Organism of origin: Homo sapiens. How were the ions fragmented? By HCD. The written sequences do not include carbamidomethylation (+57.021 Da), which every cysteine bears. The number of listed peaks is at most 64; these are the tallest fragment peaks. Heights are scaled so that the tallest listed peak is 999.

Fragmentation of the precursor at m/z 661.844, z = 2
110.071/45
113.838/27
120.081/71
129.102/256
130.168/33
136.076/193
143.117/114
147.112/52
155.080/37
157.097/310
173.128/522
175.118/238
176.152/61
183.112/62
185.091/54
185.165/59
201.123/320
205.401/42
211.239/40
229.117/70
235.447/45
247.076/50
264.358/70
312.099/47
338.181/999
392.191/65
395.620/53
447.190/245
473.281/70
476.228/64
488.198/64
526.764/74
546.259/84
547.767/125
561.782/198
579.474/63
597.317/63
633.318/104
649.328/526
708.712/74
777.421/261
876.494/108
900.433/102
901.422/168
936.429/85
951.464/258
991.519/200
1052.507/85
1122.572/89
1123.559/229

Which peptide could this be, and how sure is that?
1. TVMDVKPVDYR, probability 99%

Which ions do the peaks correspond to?
Imm-Y 136.076; a2 173.128; y1 175.118; b2-H2O 183.112; b2 201.123; internal MD 247.076; y2 338.181; b4 447.190; b5 546.259; y9²⁺ 561.782; y5 649.328; y6 777.421; y7 876.494; y8 991.519

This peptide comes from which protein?
Replication protein A 70 kDa DNA-binding subunit (RPA1, P27694), residues 590 to 600.

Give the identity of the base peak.
At m/z 338.181 the ion is y2, which denotes the last 2 residues (YR), charge 1+.

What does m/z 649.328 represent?
The ion at m/z 649.328 is y5, corresponding to the last 5 residues (PVDYR), charge 1+.